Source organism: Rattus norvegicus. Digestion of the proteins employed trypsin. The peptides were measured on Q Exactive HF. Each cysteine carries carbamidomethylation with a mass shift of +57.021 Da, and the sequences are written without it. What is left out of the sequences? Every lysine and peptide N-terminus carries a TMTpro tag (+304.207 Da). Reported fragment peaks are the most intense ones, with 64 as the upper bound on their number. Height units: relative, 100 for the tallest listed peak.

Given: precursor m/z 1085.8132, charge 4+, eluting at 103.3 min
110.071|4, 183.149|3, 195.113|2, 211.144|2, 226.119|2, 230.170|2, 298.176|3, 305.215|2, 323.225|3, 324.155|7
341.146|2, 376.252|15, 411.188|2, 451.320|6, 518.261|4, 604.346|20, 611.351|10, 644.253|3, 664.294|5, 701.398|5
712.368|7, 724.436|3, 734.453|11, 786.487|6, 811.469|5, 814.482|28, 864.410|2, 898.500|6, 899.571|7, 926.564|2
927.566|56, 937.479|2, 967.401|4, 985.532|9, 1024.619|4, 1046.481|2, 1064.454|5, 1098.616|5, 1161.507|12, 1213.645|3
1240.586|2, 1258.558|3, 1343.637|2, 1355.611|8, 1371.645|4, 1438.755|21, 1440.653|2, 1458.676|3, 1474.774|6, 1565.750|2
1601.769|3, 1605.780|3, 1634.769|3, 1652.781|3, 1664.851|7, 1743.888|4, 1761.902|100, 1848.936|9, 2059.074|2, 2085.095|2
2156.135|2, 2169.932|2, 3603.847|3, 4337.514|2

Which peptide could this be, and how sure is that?
APMPLLPPPPPPEPQSSEDPISPPEPQDLSSSICK (confidence 0.99)

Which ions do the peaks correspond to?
[(1761.902, "y13"), (927.566, "b6"), (814.482, "b5"), (1438.755, "y10"), (604.346, "b3"), (376.252, "b1"), (611.351, "y2"), (985.532, "y6"), (1848.936, "y14"), (1664.851, "y12"), (324.155, "internal PPE"), (899.571, "a6"), (786.487, "a5"), (451.320, "y1"), (898.500, "y5"), (1098.616, "y7"), (811.469, "y4"), (664.294, "internal PPEPQD"), (701.398, "b4"), (1024.619, "b7"), (518.261, "internal PPPPE"), (1743.888, "y13-H2O"), (644.253, "internal PQSSED"), (724.436, "y3"), (1213.645, "y8"), (183.149, "internal PL-CO"), (1601.769, "y27-NH3^2"), (298.176, "internal PIS"), (2059.074, "y16"), (341.146, "internal PQD"), (211.144, "internal PL"), (226.119, "internal PQ"), (195.113, "internal PP"), (305.215, "whole tag"), (411.188, "internal SPPE")]

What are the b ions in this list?
b1, b3, b4, b5, b6 and b7.

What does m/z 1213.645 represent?
At m/z 1213.645 the ion is y8, which denotes the last 8 residues (DLSSSICK), charge 1+.